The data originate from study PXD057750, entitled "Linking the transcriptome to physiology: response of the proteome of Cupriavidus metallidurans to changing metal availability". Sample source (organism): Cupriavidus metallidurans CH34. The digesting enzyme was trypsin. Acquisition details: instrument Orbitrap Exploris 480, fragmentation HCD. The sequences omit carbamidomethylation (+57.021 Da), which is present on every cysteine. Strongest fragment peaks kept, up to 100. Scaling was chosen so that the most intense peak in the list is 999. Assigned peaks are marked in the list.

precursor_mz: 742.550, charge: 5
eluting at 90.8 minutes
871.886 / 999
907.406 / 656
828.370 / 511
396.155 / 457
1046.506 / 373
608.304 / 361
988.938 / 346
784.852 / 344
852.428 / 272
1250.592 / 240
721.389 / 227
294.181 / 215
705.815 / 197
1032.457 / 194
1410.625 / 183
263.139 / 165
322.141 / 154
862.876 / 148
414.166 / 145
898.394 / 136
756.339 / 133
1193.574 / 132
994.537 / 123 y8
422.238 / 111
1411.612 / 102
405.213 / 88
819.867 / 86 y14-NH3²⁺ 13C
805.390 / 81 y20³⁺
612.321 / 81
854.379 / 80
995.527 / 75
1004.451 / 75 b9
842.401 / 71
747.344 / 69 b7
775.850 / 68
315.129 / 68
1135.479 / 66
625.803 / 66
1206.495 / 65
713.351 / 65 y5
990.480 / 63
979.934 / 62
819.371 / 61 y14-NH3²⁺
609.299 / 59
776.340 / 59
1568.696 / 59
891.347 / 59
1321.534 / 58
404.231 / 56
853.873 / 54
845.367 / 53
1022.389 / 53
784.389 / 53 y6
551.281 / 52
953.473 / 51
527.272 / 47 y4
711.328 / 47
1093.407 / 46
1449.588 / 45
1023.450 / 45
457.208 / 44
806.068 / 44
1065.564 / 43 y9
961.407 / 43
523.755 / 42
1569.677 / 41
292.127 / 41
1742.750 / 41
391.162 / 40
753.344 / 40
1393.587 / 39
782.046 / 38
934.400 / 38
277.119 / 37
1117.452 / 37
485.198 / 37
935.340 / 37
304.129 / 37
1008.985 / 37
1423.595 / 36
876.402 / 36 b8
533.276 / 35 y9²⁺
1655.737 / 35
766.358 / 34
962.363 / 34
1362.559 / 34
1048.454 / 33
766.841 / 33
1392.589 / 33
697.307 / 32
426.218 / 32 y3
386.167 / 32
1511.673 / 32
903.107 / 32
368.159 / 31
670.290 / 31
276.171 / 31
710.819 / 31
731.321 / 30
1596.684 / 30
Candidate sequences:
1) SKSDITDEQYQAFYQHIAHDHEAPLAWTHNR [strong]
Mods: none | Formula: C164H234N48O52 | Calculated monoisotopic mass: 3707.7142 Da | Share of listed intensity explained: 8% | Bond coverage: 10 of 30 | Organism: Cupriavidus metallidurans | Measured neutral mass: 3707.714 Da | Residues the ladder does not order: S1-D7, Y10-Q11, A12-E22, P24-L25, H29-R31